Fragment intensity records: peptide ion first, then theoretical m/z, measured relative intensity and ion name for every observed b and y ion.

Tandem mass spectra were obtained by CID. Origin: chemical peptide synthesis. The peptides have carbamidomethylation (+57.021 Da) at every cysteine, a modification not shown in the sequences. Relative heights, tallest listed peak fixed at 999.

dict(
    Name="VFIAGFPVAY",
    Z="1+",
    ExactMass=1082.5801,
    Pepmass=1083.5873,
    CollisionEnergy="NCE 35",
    peak_list=[
    (902.513,999,"b9"),
    (837.451,110,"y8"),
    (831.476,380,"b8"),
    (732.408,80,"b7"),
    (724.366,120,"y7"),
    (653.329,110,"y6"),
    (635.355,769,"b6"),
    (596.308,80,"y5"),
    (488.287,20,"b5"),
    (449.239,619,"y4"),
    (431.265,20,"b4")
]
)

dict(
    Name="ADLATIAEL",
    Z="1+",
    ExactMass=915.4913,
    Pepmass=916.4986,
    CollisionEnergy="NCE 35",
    peak_list=[
    (785.404,999,"b8"),
    (730.435,37,"y7"),
    (656.361,305,"b7"),
    (617.350,24,"y6"),
    (585.324,366,"b6"),
    (546.313,61,"y5"),
    (472.240,61,"b5"),
    (445.266,24,"y4"),
    (371.193,12,"b4")
]
)

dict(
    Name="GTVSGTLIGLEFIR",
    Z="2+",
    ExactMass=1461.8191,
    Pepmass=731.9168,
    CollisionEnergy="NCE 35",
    peak_list=[
    (1288.715,78,"b13"),
    (1205.689,255,"y11"),
    (1175.631,33,"b12"),
    (1118.657,677,"y10"),
    (1061.635,222,"y9"),
    (1028.562,122,"b11"),
    (960.588,511,"y8"),
    (899.520,155,"b10"),
    (847.504,999,"y7"),
    (786.436,33,"b9"),
    (734.420,33,"y6"),
    (703.406,466,"y13^2"),
    (677.398,322,"y5"),
    (652.882,389,"y12^2"),
    (616.330,166,"b7"),
    (603.348,100,"y11^2"),
    (564.314,322,"y4"),
    (559.832,55,"y10^2"),
    (531.321,33,"y9^2"),
    (503.246,44,"b6"),
    (435.271,333,"y3"),
    (424.255,11,"y7^2"),
    (402.198,55,"b5"),
    (345.177,166,"b4"),
    (288.203,89,"y2")
]
)

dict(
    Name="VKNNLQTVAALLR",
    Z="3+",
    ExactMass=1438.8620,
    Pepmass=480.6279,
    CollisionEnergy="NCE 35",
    peak_list=[
    (897.515,20,"b8"),
    (798.447,50,"b7"),
    (743.477,140,"y7"),
    (697.399,60,"b6"),
    (670.904,70,"y12^2"),
    (642.430,120,"y6"),
    (633.382,10,"b12^2"),
    (606.857,80,"y11^2"),
    (576.840,20,"b11^2"),
    (569.341,50,"b5"),
    (543.361,999,"y5"),
    (520.298,30,"b10^2"),
    (484.780,40,"b9^2"),
    (472.324,260,"y4"),
    (456.257,20,"b4"),
    (449.261,210,"b8^2"),
    (436.272,340,"y8^2"),
    (401.287,150,"y3"),
    (399.727,40,"b7^2"),
    (372.242,40,"y7^2"),
    (349.203,60,"b6^2"),
    (342.214,30,"b3"),
    (321.719,40,"y6^2"),
    (288.203,80,"y2"),
    (272.184,40,"y5^2"),
    (228.171,40,"b2"),
    (201.147,30,"y3^2"),
    (175.119,20,"y1"),
    (171.610,10,"b3^2")
]
)

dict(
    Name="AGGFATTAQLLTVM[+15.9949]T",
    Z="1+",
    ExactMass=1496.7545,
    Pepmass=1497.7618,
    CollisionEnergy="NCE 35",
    peak_list=[
    (1378.703,515,"b14"),
    (1231.668,999,"b13"),
    (1132.600,303,"b12"),
    (1031.552,696,"b11"),
    (918.468,363,"b10"),
    (892.481,61,"y8"),
    (821.444,91,"y7"),
    (805.384,91,"b9"),
    (677.325,30,"b8")
]
)

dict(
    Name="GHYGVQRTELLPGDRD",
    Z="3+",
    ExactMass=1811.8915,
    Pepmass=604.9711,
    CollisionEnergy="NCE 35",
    peak_list=[
    (1254.659,10,"b11"),
    (840.434,10,"b15^2"),
    (809.913,999,"y14^2"),
    (785.415,50,"y7"),
    (762.384,30,"b14^2"),
    (728.381,460,"y13^2"),
    (699.870,50,"y12^2"),
    (676.359,10,"b12^2"),
    (672.331,40,"y6"),
    (650.336,30,"y11^2"),
    (642.299,10,"b6"),
    (627.833,200,"b11^2"),
    (586.307,50,"y10^2"),
    (571.291,90,"b10^2"),
    (559.247,280,"y5"),
    (514.241,60,"b5"),
    (462.194,20,"y4"),
    (358.151,60,"b3"),
    (290.146,30,"y2"),
    (280.127,40,"y5^2"),
    (195.088,80,"b2")
]
)

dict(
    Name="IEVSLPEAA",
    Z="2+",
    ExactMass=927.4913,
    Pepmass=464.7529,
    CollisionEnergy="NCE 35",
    peak_list=[
    (839.451,100,"b8"),
    (768.414,100,"b7"),
    (686.372,10,"y7"),
    (639.371,30,"b6"),
    (587.304,50,"y6"),
    (542.318,629,"b5"),
    (500.271,100,"y5"),
    (429.234,180,"b4"),
    (387.187,999,"y4"),
    (342.202,70,"b3"),
    (290.135,20,"y3"),
    (243.134,20,"b2"),
    (161.092,50,"y2")
]
)

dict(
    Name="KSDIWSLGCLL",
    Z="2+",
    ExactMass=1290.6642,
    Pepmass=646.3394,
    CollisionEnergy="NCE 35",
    peak_list=[
    (1160.577,100,"b10"),
    (1047.493,290,"b9"),
    (961.518,20,"y8"),
    (887.462,70,"b8"),
    (848.433,350,"y7"),
    (830.441,569,"b7"),
    (717.357,170,"b6"),
    (662.354,330,"y6"),
    (630.325,549,"b5"),
    (580.792,999,"b10^2"),
    (575.322,180,"y5"),
    (524.250,90,"b9^2"),
    (462.238,190,"y4"),
    (444.245,420,"b4"),
    (405.217,90,"y3"),
    (331.161,170,"b3"),
    (315.666,30,"b5^2"),
    (245.186,110,"y2")
]
)